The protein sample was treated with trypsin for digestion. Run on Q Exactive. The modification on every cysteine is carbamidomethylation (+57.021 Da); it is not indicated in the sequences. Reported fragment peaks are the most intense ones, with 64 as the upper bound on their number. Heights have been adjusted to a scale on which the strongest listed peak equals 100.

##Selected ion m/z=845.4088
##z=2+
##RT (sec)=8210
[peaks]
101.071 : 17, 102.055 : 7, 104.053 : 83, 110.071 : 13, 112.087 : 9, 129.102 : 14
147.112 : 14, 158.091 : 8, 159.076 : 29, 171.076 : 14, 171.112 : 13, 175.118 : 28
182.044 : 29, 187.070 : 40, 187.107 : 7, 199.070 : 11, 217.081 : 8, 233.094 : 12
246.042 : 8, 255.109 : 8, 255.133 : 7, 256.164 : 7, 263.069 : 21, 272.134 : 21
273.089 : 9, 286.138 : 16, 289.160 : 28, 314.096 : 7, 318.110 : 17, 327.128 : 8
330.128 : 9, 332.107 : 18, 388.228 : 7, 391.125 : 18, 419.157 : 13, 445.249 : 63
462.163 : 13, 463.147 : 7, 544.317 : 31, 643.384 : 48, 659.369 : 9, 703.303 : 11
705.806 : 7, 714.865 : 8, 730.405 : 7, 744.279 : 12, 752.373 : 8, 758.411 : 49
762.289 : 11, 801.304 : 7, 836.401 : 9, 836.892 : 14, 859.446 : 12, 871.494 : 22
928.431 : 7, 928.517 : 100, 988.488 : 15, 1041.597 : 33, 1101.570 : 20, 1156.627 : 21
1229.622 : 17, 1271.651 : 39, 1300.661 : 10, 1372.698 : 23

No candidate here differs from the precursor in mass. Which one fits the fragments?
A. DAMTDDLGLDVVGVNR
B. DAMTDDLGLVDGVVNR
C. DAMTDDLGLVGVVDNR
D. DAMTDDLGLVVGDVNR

Which one? A, DAMTDDLGLDVVGVNR.

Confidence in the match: 0.99
Ion assignments: y1 at 175.118; y2 at 289.160; y3 at 388.228; y4 at 445.249; y5 at 544.317; y6 at 643.384; y7 at 758.411; y8 at 871.494; y9 at 928.517; y10 at 1041.597; y11 at 1156.627; y12 at 1271.651; y13 at 1372.698; y14²⁺ at 752.373; b2 at 187.070; b3 at 318.110; b4 at 419.157; b7 at 762.289; y1-NH3 at 158.091; y2-NH3 at 272.134; b7-H2O at 744.279; b8-H2O at 801.304; a2 at 159.076; p-H2O²⁺ at 836.401; p-NH3²⁺ at 836.892; internal LG at 171.112; internal TD-H2O at 199.070; internal TD at 217.081; internal MT at 233.094; internal VVG at 256.164; internal DLG at 286.138; internal TDD-H2O at 314.096; internal TDD at 332.107; internal MTDD at 463.147; Imm-M at 104.053; Imm-R-NH3 at 112.087